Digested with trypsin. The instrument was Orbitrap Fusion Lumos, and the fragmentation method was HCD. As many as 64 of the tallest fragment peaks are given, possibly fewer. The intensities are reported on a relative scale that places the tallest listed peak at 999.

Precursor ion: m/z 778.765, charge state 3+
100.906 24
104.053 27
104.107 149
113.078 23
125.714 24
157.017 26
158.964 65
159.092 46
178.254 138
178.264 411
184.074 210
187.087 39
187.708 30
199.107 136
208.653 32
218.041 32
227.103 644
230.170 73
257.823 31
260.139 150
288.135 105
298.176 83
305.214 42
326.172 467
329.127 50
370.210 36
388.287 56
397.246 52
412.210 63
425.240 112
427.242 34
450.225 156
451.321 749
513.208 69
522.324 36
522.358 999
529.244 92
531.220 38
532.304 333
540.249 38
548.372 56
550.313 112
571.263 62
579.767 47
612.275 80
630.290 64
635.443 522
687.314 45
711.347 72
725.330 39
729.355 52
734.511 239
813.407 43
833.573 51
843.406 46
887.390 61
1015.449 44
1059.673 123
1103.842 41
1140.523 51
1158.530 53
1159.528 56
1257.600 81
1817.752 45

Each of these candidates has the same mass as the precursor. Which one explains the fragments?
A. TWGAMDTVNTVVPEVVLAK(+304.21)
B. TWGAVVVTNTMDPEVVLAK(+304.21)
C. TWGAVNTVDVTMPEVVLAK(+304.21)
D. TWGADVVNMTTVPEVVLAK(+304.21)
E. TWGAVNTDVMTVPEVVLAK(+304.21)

D, that is, TWGADVVNMTTVPEVVLAK(+304.21).

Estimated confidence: near certain
Peak assignments: 451.321 is y1+, 522.358 is y2+, 635.443 is y3+, 734.511 is y4+, 833.573 is y5+, 1059.673 is y7+, 288.135 is b2+, 531.220 is b5+, 630.290 is b6+, 729.355 is b7+, 843.406 is b8+, 513.208 is b5-H2O+, 612.275 is b6-H2O+, 711.347 is b7-H2O+, 1158.530 is b11-H2O+, 1257.600 is b12-H2O+, 260.139 is a2+, 199.107 is PE-CO internal, 227.103 is PE internal, 298.176 is TVP internal, 326.172 is VPE internal, 425.240 is VPEV internal, 104.053 is immonium M, 159.092 is immonium W, 305.214 is tag ion, 1159.528 is b11-H2O+ isotope